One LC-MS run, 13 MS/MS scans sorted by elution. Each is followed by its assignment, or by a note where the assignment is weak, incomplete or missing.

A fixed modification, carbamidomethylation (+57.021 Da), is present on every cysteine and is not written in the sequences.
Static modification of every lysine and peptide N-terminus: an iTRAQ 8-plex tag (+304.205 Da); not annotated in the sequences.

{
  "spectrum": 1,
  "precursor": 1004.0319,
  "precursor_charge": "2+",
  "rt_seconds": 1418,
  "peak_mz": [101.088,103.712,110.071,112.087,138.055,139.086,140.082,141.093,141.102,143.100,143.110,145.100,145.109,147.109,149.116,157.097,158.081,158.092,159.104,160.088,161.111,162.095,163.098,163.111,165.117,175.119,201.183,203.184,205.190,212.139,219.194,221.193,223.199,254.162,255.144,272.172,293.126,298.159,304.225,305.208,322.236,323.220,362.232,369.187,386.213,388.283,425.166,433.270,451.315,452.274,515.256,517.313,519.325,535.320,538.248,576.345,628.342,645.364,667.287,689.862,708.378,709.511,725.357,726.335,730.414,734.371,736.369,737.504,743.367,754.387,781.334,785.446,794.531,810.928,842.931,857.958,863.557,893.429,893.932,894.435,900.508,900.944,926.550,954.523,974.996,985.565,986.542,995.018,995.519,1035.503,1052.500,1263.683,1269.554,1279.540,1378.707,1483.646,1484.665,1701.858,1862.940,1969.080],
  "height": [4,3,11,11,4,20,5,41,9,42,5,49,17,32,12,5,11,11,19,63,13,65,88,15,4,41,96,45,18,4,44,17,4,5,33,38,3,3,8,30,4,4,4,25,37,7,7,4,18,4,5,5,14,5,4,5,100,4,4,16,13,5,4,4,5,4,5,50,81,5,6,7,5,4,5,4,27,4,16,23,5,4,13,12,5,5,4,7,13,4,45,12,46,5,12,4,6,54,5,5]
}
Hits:
- KGCPPDDIENPR as its M+1 isotope: 0.99
Molecular formula: C71[13C]14H140N24[15N]2O27S | Theoretical neutral mass: 2005.0512 Da | Protein: Integrin beta-1 (ITGB1, P05556) | Residues whose order the peaks leave open: P4-D6
Assignments: 175.119 y1 +R | 272.172 y2 +P | 386.213 y3 +N | 515.256 y4 +E | 628.342 y5 +I | 743.367 y6 +D | 1052.500 y9 +PPD | 1269.554 y11 +GC | 737.504 b1 +K | 794.531 b2 +G | 1263.683 b6 | 1378.707 b7 +D | 689.862 b7^2 | 810.928 b9^2 +IE | 158.092 y1-NH3 | 254.162 y2-H2O | 255.144 y2-NH3 | 369.187 y3-NH3 | 725.357 y6-H2O | 726.335 y6-NH3 | 709.511 a1 | 995.018 parent-NH3^2 | 425.166 internal PPDD | 538.248 internal PPDDI | 112.087 R-NH3 immonium | 995.519 parent-NH3^2 13C

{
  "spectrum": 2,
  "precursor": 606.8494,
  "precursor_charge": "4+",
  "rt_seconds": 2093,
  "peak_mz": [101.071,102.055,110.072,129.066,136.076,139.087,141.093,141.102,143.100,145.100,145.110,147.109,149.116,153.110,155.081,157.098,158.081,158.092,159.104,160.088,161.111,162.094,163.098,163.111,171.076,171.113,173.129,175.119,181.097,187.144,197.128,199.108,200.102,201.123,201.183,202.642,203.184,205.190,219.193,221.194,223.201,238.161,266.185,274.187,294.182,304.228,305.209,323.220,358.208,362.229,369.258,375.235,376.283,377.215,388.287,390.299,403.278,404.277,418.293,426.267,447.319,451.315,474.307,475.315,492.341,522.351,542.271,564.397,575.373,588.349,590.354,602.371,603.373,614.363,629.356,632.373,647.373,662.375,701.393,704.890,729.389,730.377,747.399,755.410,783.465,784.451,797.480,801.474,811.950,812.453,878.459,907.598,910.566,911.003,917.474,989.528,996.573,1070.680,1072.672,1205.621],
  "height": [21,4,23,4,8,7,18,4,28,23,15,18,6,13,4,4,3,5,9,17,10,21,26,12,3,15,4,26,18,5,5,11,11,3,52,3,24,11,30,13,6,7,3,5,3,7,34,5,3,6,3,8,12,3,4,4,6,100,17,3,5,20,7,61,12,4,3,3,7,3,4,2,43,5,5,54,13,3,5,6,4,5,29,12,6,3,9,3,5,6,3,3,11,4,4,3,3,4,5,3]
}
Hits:
- VAQPTITDNKDGTVTVR as its M+1 isotope: 0.99
Molecular formula: C90[13C]14H179N29[15N]2O34 | Theoretical neutral mass: 2422.3641 Da | Protein: Filamin-A (FLNA, P21333) | Residues whose order the peaks leave open: P4-T5, G12-T13
Assignments: 175.119 y1 +R | 274.187 y2 +V | 375.235 y3 +T | 474.307 y4 +V | 632.373 y6 +GT | 747.399 y7 +D | 590.354 y8^2 +K | 647.373 y9^2 +N | 704.890 y10^2 +D | 755.410 y11^2 +T | 811.950 y12^2 +I | 911.003 y14^2 +PT | 404.277 b1 +V | 475.315 b2 +A | 603.373 b3 +Q | 801.474 b5 +PT | 158.092 y1-NH3 | 358.208 y3-NH3 | 614.363 y6-H2O | 729.389 y7-H2O | 730.377 y7-NH3 | 783.465 b5-H2O | 784.451 b5-NH3 | 376.283 a1 | 447.319 a2 | 662.375 internal DNK | 101.071 Q immonium | 812.453 y12^2 13C

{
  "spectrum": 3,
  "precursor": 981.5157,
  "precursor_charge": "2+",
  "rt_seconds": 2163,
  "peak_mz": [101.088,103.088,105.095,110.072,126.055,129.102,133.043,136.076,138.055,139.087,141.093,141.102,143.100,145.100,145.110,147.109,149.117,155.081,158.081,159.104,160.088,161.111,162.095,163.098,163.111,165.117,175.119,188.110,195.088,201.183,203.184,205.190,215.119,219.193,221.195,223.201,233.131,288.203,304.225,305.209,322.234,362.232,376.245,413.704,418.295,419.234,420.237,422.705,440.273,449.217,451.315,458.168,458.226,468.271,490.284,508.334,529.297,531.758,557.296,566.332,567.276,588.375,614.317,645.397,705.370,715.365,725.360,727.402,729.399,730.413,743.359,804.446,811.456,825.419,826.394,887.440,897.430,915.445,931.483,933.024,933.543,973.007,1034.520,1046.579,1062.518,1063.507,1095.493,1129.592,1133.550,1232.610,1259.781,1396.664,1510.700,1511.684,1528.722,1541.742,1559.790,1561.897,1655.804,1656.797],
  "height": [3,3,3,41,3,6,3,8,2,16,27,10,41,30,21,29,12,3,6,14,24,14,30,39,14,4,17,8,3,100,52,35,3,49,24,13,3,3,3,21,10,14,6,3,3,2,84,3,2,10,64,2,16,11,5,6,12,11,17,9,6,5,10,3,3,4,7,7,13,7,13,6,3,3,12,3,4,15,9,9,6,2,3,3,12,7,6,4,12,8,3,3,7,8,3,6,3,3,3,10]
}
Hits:
- DHGETAFAVYDK as its M+1 isotope: 0.99
Molecular formula: C74[13C]14H133N21[15N]2O27 | Theoretical neutral mass: 1960.0152 Da | Protein: Tenascin (TNC, P24821) | Residues whose order the peaks leave open: T5-A6, Y10-D11
Assignments: 451.315 y1 +K | 729.399 y3 +YD | 1046.579 y6 +FAV | 420.237 b1 +D | 557.296 b2 +H | 614.317 b3 +G | 743.359 b4 +E | 915.445 b6 +TA | 458.226 b6^2 | 1062.518 b7 +F | 531.758 b7^2 | 1133.550 b8 +A | 567.276 b8^2 | 1232.610 b9 +V | 1510.700 b11 +YD | 811.456 y4-NH3 | 826.394 b5-H2O | 897.430 b6-H2O | 449.217 b6-H2O^2 | 529.297 a2 | 715.365 a4 | 1034.520 a7 | 110.072 H immonium | 136.076 Y immonium | 305.209 intact tag

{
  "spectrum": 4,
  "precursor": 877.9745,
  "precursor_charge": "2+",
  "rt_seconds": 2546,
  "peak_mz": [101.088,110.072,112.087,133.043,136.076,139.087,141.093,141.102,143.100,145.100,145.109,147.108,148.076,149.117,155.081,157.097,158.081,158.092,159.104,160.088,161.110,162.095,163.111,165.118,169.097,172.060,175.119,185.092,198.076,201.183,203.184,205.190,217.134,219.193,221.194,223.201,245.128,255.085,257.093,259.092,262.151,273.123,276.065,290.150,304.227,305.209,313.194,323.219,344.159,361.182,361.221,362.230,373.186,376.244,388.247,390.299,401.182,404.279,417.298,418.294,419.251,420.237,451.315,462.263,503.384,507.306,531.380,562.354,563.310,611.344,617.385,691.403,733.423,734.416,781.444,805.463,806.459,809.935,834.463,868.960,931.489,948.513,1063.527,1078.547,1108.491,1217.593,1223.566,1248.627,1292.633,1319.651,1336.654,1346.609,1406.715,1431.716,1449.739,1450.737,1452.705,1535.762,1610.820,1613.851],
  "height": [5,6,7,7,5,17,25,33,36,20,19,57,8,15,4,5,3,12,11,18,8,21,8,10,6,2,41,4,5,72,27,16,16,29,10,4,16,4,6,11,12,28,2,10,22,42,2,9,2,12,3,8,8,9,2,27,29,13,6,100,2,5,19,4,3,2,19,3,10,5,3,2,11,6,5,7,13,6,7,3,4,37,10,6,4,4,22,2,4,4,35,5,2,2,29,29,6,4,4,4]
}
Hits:
- IICDNTGITTVSR as its M+1 isotope: 0.99
Molecular formula: C66[13C]7H128N21[15N]O25S | Theoretical neutral mass: 1752.9347 Da | Protein: Eosinophil peroxidase (EPX, P11678) | Residues whose order the peaks leave open: none
Assignments: 175.119 y1 +R | 262.151 y2 +S | 361.221 y3 +V | 462.263 y4 +T | 563.310 y5 +T | 733.423 y7 +GI | 834.463 y8 +T | 948.513 y9 +N | 1063.527 y10 +D | 1223.566 y11 +C | 1336.654 y12 +I | 418.294 b1 +I | 531.380 b2 +I | 691.403 b3 +C | 1078.547 b7 | 158.092 y1-NH3 | 245.128 y2-NH3 | 931.489 y9-NH3 | 1319.651 y12-NH3 | 390.299 a1 | 503.384 a2 | 868.960 parent-NH3^2 | 112.087 R-NH3 immonium | 133.043 C(cam) immonium | 305.209 intact tag

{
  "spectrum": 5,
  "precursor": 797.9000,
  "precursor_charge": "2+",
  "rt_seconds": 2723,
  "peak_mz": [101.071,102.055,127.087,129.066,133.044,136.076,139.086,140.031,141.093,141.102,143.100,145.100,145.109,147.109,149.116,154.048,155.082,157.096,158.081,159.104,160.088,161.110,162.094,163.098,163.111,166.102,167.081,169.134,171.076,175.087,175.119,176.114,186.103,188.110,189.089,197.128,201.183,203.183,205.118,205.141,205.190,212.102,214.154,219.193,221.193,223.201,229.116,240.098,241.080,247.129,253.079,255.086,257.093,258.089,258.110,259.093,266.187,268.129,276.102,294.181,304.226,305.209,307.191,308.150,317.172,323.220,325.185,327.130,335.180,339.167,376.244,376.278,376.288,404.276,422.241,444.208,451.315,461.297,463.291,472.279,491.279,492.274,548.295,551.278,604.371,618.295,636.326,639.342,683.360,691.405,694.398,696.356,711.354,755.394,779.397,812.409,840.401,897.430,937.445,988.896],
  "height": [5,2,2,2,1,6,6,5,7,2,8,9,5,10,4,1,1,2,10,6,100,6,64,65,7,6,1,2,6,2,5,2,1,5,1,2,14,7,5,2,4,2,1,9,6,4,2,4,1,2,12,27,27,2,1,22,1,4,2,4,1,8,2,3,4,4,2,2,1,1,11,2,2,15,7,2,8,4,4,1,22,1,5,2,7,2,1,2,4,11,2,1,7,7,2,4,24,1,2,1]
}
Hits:
- ADGYEPPVQESV: 0.60
Assignments: 205.118 y2 +SV | 755.394 y7 | 376.244 b1 +A | 491.279 b2 +D | 548.295 b3 +G | 711.354 b4 +Y | 840.401 b5 +E | 937.445 b6 +P | 444.208 y4-H2O | 463.291 a2 | 683.360 a4 | 812.409 a5 | 101.071 Q immonium | 102.055 E immonium | 136.076 Y immonium | 305.209 intact tag

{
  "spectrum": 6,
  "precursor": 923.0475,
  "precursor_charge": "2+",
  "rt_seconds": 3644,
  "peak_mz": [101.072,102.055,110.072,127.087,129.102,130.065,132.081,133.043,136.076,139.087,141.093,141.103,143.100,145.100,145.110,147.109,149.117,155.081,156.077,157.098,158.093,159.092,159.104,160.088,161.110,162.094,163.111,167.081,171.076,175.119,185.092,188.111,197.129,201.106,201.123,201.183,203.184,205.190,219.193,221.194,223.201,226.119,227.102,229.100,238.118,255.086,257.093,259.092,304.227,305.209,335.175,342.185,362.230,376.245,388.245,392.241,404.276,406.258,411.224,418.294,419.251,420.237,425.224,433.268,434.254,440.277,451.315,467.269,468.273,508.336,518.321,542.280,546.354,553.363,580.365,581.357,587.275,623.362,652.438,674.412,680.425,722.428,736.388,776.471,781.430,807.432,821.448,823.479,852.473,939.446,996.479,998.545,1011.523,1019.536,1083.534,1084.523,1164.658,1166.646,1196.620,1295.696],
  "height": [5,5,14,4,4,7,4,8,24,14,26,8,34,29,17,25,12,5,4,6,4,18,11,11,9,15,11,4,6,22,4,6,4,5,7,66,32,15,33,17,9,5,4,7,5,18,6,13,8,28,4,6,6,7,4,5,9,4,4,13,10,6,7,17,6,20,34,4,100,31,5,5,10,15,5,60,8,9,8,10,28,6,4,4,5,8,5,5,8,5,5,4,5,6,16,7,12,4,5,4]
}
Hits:
- YIVPMLTVDGK as its M+1 isotope: 0.99
Molecular formula: C71[13C]14H142N18[15N]2O22S | Theoretical neutral mass: 1843.0739 Da | Protein: Aldo-keto reductase family 1 member A1 (AKR1A1, P14550) | Residues whose order the peaks leave open: P4-L6
Assignments: 451.315 y1 +K | 508.336 y2 +G | 623.362 y3 +D | 722.428 y4 +V | 823.479 y5 +T | 1164.658 y8 +PML | 468.273 b1 +Y | 581.357 b2 +I | 680.425 b3 +V | 440.277 a1 | 553.363 a2 | 342.185 internal PML | 136.076 Y immonium | 305.209 intact tag

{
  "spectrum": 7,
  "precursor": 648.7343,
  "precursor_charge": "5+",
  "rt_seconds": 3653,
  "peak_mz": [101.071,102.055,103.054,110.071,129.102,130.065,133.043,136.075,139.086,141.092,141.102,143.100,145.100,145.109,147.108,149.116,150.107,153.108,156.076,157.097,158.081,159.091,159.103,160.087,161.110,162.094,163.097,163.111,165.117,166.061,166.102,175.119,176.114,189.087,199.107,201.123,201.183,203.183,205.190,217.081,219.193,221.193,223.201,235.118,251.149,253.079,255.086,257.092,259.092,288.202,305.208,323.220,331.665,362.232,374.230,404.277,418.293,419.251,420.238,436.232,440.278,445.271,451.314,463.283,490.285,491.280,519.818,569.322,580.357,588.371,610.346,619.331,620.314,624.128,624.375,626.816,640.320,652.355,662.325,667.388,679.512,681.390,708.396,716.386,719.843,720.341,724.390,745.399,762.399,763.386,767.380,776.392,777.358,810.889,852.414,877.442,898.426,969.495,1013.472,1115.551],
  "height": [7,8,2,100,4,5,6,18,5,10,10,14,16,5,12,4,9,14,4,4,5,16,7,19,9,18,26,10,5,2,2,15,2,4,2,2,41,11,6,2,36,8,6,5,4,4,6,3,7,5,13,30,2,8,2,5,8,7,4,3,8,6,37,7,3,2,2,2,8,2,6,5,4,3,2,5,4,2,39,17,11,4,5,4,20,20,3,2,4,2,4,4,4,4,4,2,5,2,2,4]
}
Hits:
- GTFSQLSELHCDKLHVDPENFR as its M+2 isotope: 0.55
- GTFSQ(deam)LSELHCDKLHVDPENFR as its M+1 isotope: 0.10
A deamidated peptide is hard to tell from a heavier isotope of the unmodified one.
Assignments, taking the likeliest candidate: 175.119 y1 +R | 436.232 y3 +NF | 662.325 y5 +PE | 331.665 y5^2 | 777.358 y6 +D | 1013.472 y8 +HV | 767.380 y16^3 | 362.232 b1 +G | 463.283 b2 +T | 610.346 b3 +F | 445.271 b2-H2O | 101.071 Q immonium | 102.055 E immonium | 110.071 H immonium | 133.043 C(cam) immonium

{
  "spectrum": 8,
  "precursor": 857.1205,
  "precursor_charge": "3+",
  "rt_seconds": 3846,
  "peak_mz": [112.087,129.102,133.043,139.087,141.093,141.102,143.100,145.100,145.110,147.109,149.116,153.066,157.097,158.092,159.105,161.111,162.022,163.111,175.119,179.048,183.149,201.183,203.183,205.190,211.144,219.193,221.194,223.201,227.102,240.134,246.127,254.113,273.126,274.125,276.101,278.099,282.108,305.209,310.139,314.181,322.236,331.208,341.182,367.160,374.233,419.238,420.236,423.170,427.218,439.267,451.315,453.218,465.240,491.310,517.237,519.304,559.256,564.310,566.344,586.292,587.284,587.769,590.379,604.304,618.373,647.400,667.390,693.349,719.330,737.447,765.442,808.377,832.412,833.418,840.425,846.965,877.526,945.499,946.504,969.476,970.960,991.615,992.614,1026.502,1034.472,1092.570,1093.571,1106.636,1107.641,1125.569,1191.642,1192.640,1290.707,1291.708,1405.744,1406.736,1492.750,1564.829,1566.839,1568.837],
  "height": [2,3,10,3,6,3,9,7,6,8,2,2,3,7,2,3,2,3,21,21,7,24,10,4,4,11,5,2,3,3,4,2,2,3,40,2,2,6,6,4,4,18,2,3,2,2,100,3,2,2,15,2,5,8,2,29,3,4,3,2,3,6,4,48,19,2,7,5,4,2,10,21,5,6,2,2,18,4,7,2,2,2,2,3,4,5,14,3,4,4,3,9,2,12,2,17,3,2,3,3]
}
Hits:
- CVEDPETGLCLLPLTDK as its M+1 isotope: 0.90
Molecular formula: C97[13C]14H186N26[15N]2O36S2 | Theoretical neutral mass: 2567.3436 Da | Protein: Plectin (PLEC, Q15149) | Residues whose order the peaks leave open: P5-E6, T7-L12, P13-L14
Assignments: 451.315 y1 +K | 566.344 y2 +D | 667.390 y3 +T | 877.526 y5 +PL | 439.267 y5^2 | 465.240 b1 +C | 564.310 b2 +V | 693.349 b3 +E | 808.377 b4 +D | 1034.472 b6 +PE | 133.043 C(cam) immonium | 305.209 intact tag

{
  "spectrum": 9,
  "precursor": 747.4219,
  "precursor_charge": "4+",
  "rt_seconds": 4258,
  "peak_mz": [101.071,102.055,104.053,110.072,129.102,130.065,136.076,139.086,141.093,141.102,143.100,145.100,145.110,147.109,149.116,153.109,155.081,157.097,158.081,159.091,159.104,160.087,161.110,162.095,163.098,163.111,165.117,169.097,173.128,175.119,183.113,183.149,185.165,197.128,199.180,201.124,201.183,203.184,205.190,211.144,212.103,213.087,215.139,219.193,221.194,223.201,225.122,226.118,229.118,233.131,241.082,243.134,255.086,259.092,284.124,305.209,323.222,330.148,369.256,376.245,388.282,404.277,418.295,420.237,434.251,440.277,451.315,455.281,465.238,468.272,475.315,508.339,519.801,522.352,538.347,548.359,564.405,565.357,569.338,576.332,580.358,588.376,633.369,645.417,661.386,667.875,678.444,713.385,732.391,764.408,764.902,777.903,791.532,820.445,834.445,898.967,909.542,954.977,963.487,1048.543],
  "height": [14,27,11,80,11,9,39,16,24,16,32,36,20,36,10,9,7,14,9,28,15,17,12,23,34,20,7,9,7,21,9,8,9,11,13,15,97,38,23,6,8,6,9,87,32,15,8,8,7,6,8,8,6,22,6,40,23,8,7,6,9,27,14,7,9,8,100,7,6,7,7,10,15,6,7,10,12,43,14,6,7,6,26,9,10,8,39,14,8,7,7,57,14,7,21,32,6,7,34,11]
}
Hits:
- KGDEVQCEIEELGVIINK as its M+1 isotope: 0.99
Molecular formula: C109[13C]21H221N32[15N]3O41S | Theoretical neutral mass: 2984.6621 Da | Residues whose order the peaks leave open: G2-D3, L12-G13
Assignments: 451.315 y1 +K | 565.357 y2 +N | 678.444 y3 +I | 791.532 y4 +I | 369.256 b1^2 +K | 455.281 b3^2 +GD | 519.801 b4^2 +E | 569.338 b5^2 +V | 633.369 b6^2 +Q | 713.385 b7^2 +C | 777.903 b8^2 +E | 834.445 b9^2 +I | 898.967 b10^2 +E | 963.487 b11^2 +E | 1048.543 b13^2 +LG | 522.352 y7-NH3^2 | 954.977 b11-NH3^2 | 101.071 Q immonium | 102.055 E immonium | 305.209 intact tag

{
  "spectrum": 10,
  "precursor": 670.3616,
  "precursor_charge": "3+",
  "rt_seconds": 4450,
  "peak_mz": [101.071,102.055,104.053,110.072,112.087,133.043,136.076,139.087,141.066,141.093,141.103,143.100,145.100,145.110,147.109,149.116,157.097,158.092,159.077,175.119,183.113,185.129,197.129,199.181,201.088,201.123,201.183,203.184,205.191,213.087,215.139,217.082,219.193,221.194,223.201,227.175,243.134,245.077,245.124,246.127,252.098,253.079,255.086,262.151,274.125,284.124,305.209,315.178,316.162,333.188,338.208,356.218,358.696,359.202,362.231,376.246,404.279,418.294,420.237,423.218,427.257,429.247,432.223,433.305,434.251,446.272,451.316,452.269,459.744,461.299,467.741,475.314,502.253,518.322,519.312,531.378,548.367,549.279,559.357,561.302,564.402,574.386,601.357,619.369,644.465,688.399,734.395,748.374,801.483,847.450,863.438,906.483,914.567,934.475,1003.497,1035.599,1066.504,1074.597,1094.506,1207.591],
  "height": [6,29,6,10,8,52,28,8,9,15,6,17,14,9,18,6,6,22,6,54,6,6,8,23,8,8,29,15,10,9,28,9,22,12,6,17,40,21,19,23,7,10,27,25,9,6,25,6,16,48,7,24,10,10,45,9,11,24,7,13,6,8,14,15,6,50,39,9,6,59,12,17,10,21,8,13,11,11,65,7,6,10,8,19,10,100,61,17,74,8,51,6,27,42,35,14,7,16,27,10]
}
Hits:
- GVGTDEACLIEILASR as its M+1 isotope: 0.99
Molecular formula: C78[13C]7H146N23[15N]O29S | Theoretical neutral mass: 2007.0613 Da | Protein: Annexin A11 (ANXA11, P50995) | Residues whose order the peaks leave open: none
Assignments: 175.119 y1 +R | 262.151 y2 +S | 333.188 y3 +A | 446.272 y4 +L | 559.357 y5 +I | 688.399 y6 +E | 801.483 y7 +I | 914.567 y8 +L | 1074.597 y9 +C | 362.231 b1 +G | 461.299 b2 +V | 518.322 b3 +G | 619.369 b4 +T | 734.395 b5 +D | 863.438 b6 +E | 934.475 b7 +A | 1094.506 b8 +C | 1207.591 b9 +L | 158.092 y1-NH3 | 245.124 y2-NH3 | 315.178 y3-H2O | 316.162 y3-NH3 | 429.247 y4-NH3 | 601.357 b4-H2O | 433.305 a2 | 906.483 a7 | 141.066 internal GT-H2O | 157.097 internal VG | 159.077 internal GT | 185.129 internal LA | 199.181 internal LI-CO | 201.088 internal EA | 215.139 internal IE-CO | 217.082 internal TD | 227.175 internal LI | 243.134 internal IE | 245.077 internal DE | 338.208 internal LIE-H2O | 356.218 internal LIE | 427.257 internal EILA | 102.055 E immonium | 112.087 R-NH3 immonium | 133.043 C(cam) immonium

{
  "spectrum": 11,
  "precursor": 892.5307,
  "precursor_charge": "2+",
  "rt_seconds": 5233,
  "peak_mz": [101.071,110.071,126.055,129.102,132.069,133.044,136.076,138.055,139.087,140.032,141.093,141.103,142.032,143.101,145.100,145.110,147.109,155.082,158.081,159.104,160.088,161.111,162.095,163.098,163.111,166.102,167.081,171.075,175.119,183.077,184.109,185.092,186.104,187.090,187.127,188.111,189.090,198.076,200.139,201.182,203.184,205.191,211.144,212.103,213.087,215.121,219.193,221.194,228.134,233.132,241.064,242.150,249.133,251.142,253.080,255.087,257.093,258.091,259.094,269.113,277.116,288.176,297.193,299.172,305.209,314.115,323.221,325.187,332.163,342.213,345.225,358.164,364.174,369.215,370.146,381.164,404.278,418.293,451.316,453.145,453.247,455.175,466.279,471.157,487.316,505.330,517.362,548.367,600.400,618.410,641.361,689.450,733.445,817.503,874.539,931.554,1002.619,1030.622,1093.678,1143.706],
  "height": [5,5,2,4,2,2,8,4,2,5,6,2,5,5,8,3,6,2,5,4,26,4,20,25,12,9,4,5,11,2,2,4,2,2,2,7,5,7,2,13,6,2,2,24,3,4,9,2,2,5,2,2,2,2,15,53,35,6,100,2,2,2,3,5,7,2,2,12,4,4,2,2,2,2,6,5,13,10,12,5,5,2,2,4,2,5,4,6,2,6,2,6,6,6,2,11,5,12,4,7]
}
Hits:
- VTIAQGGVLPNIQAV: 0.90
Molecular formula: C73[13C]7H138N21[15N]O23 | Theoretical neutral mass: 1783.0510 Da | Error: -2.3 ppm | Residues whose order the peaks leave open: P10-V15
Assignments: 641.361 y6 | 404.278 b1 +V | 505.330 b2 +T | 618.410 b3 +I | 689.450 b4 +A | 817.503 b5 +Q | 874.539 b6 +G | 931.554 b7 +G | 1030.622 b8 +V | 1143.706 b9 +L | 299.172 y3-H2O | 487.316 b2-H2O | 600.400 b3-H2O | 101.071 Q immonium

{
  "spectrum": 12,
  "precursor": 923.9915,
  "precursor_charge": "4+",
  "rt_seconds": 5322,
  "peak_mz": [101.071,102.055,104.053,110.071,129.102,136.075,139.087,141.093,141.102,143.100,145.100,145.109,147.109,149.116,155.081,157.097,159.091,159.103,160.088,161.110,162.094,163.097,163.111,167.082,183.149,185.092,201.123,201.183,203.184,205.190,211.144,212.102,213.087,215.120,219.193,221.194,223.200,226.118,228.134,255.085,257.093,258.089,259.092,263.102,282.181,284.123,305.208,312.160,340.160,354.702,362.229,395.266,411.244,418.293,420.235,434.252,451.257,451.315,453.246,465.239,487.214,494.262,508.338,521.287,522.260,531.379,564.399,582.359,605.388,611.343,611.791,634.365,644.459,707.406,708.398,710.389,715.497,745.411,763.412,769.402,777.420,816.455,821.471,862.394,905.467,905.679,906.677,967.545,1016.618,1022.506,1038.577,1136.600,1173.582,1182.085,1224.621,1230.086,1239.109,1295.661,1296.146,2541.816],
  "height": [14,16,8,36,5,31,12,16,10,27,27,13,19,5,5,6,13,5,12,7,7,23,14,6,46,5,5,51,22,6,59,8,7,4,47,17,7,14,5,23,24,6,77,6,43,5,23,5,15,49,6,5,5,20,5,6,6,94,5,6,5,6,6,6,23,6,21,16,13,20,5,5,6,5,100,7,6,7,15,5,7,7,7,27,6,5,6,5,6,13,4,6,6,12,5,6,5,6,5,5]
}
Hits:
- GCPNEPN(deam)FGSLSALVYQHSIIPLALPCK as its M+1 isotope: 0.45
- GCPNEPNFGSLSALVYQHSIIPLALPCK as its M+2 isotope: 0.30
- GCPNEPNFGSLSALVYQ(deam)HSIIPLALPCK as its M+1 isotope: 0.15
A deamidated peptide is hard to tell from a heavier isotope of the unmodified one.
Protein: Tensin-1 (TNS1, Q9HBL0)
Assignments, taking the likeliest candidate: 451.315 y1 +K | 611.343 y2 +C | 708.398 y3 +P | 354.702 y3^2 | 821.471 y4 +L | 411.244 y4^2 | 362.229 b1 +G | 522.260 b2 +C | 862.394 b5 +PNE | 1239.109 b20^2 | 1295.661 b21^2 +I | 1230.086 b20-H2O^2 | 494.262 a2 | 282.181 internal PLA | 101.071 Q immonium | 102.055 E immonium | 110.071 H immonium | 136.075 Y immonium | 305.208 intact tag

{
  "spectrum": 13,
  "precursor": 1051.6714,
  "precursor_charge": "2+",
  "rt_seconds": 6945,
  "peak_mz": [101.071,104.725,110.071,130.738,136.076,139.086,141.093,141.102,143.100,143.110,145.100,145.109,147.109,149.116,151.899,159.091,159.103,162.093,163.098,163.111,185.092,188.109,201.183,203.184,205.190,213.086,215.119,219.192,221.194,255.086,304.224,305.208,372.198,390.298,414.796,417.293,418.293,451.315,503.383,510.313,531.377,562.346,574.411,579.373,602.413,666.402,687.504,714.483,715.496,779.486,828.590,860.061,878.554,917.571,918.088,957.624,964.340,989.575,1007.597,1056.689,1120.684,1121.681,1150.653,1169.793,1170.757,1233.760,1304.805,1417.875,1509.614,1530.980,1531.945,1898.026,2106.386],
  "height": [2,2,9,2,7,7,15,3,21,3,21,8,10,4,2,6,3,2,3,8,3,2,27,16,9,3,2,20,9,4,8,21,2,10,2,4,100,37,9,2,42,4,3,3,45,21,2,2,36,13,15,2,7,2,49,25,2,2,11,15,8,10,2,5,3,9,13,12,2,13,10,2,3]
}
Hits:
- LLALLEVLSGQKLP: 0.99
Molecular formula: C84[13C]14H172N22[15N]2O25 | Theoretical neutral mass: 2101.3336 Da | Error: -2.5 ppm | Protein: Nesprin-1 (SYNE1, Q8NF91) | Residues whose order the peaks leave open: L8-P14
Assignments: 418.293 b1 +L | 531.377 b2 +L | 602.413 b3 +A | 715.496 b4 +L | 828.590 b5 +L | 957.624 b6 +E | 1056.689 b7 +V | 390.298 a1 | 503.383 a2 | 687.504 a4 | 101.071 Q immonium | 305.208 intact tag

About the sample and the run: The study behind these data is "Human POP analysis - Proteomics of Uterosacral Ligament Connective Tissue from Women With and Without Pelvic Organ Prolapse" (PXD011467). Taxon: Homo sapiens. Experimental condition: material: uterosacral ligament connective tissue. The protease here was trypsin. Instrument: Q Exactive.